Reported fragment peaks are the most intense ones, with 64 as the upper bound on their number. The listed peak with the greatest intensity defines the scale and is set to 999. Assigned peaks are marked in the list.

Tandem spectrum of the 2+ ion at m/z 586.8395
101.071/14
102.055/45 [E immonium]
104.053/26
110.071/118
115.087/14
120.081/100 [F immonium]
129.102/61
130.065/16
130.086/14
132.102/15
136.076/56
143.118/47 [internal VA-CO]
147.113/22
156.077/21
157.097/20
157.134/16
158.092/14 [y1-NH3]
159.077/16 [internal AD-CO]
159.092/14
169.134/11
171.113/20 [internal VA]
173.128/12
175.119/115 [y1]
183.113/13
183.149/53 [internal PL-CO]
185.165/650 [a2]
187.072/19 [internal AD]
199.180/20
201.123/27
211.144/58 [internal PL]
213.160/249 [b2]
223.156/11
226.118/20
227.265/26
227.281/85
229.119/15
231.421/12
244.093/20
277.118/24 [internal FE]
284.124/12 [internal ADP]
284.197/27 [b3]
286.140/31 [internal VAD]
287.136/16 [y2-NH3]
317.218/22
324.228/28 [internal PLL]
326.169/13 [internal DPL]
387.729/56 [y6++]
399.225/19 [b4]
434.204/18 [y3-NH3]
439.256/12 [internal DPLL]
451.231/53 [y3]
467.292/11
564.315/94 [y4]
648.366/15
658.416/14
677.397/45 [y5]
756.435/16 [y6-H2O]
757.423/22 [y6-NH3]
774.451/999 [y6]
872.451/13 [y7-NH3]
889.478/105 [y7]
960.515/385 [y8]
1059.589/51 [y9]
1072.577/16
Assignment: LVADPLLFER [99%]
Modified residues: none; Molecular formula: C55H89N13O15; Theoretical neutral mass: 1171.6601 Da; Matched intensity: 81%

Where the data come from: Peptides were produced with trypsin as the protease. Dissociation method: HCD.